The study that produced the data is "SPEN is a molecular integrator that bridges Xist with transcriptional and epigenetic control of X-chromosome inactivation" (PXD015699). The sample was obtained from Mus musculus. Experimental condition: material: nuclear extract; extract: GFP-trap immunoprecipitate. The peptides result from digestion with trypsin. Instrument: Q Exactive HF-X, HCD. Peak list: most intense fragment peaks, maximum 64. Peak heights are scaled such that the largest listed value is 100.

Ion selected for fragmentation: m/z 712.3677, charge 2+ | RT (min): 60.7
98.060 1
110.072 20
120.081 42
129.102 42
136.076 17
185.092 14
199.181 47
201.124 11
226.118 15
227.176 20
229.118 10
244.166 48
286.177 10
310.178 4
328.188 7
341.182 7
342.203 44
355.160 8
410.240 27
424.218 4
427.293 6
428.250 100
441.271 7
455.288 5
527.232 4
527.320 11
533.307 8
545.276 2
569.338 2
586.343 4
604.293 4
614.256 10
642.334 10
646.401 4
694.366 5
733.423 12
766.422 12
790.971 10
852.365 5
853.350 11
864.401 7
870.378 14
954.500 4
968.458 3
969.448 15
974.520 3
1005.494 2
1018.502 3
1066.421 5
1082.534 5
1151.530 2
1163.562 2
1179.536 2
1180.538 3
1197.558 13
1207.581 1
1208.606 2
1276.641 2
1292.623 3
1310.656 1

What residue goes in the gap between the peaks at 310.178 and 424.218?
The gap is 114.040, which matches asparagine (N), residue mass 114.043.

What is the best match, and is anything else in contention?
1) LLDLVQQSCNYK (near certain)

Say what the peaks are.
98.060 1 unassigned
110.072 20 unassigned
120.081 42 unassigned
129.102 42 y1-H2O
136.076 17 immonium Y
185.092 14 unassigned
199.181 47 a2
201.124 11 unassigned
226.118 15 unassigned
227.176 20 b2
229.118 10 unassigned
244.166 48 unassigned
286.177 10 unassigned
310.178 4 y2
328.188 7 int. DLV
341.182 7 unassigned
342.203 44 b3
355.160 8 unassigned
410.240 27 unassigned
424.218 4 y3
427.293 6 a4
428.250 100 unassigned
441.271 7 int. LDLV
455.288 5 b4
527.232 4 y4
527.320 11 unassigned
533.307 8 unassigned
545.276 2 unassigned
569.338 2 unassigned
586.343 4 unassigned
604.293 4 unassigned
614.256 10 y5
642.334 10 unassigned
646.401 4 unassigned
694.366 5 unassigned
733.423 12 unassigned
766.422 12 unassigned
790.971 10 unassigned
852.365 5 y7-H2O
853.350 11 y7-NH3
864.401 7 unassigned
870.378 14 y7
954.500 4 unassigned
968.458 3 unassigned
969.448 15 y8
974.520 3 unassigned
1005.494 2 unassigned
1018.502 3 unassigned
1066.421 5 unassigned
1082.534 5 y9
1151.530 2 unassigned
1163.562 2 unassigned
1179.536 2 unassigned
1180.538 3 y10-NH3
1197.558 13 y10
1207.581 1 unassigned
1208.606 2 unassigned
1276.641 2 unassigned
1292.623 3 y11-H2O
1310.656 1 y11

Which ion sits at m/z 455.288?
That's b4 at m/z 455.288, in other words the first 4 residues (LLDL), charge 1+.

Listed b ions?
b2, b3 and b4.